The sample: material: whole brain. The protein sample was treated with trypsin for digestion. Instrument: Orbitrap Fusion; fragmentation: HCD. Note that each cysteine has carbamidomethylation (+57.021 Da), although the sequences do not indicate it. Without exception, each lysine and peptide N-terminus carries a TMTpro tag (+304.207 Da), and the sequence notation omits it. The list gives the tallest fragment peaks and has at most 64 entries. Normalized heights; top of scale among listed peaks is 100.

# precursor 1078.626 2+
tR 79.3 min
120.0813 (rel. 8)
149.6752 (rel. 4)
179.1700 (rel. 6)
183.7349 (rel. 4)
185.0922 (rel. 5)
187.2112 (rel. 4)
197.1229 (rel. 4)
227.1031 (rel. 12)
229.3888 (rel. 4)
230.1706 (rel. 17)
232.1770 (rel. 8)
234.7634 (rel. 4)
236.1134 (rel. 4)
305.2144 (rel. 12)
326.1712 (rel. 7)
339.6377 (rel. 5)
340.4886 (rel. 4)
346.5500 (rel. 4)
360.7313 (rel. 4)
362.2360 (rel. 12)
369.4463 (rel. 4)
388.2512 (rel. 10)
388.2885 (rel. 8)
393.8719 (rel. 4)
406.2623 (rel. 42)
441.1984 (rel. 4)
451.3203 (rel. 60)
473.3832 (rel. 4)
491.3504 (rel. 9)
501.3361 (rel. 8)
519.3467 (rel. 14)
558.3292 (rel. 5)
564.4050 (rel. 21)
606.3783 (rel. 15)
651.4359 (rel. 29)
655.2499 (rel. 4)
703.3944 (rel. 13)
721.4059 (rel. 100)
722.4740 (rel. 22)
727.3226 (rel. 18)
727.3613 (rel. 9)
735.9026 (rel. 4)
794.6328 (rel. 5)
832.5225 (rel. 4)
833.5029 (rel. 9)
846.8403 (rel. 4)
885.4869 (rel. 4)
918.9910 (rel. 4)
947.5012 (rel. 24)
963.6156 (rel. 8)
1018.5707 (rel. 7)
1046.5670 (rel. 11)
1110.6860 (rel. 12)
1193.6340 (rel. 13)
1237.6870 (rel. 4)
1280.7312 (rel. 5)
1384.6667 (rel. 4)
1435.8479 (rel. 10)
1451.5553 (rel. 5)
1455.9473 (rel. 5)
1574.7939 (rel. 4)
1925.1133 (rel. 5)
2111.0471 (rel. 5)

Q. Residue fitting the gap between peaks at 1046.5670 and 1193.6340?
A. Between the peaks lies a gap of 147.0670, matching phenylalanine (F), for which the residue mass is 147.0684.

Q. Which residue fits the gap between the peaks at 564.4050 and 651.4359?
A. The gap amounts to 87.0309; the matching residue is serine (S) at residue mass 87.0320.

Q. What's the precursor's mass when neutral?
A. (m/z − 1.00728) × 2 = 2155.237 Da.

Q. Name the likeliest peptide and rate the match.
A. TISDPEVFLQASLK
P(correct): 99%

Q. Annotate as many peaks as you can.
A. y1+ = 451.3203 | y2+ = 564.4050 | y3+ = 651.4359 | y4+ = 722.4740 | y6+ = 963.6156 | y7+ = 1110.6860 | y10+ = 1435.8479 | b1+ = 406.2623 | b2+ = 519.3467 | b3+ = 606.3783 | b4+ = 721.4059 | b6+ = 947.5012 | b7+ = 1046.5670 | b8+ = 1193.6340 | y5-H2O+ = 832.5225 | y5-NH3+ = 833.5029 | b2-H2O+ = 501.3361 | b4-H2O+ = 703.3944 | a2+ = 491.3504 | a7+ = 1018.5707 | int(PE) = 227.1031 | int(PEV) = 326.1712 | int(DPEV) = 441.1984 | immonium F = 120.0813 | tag ion = 305.2144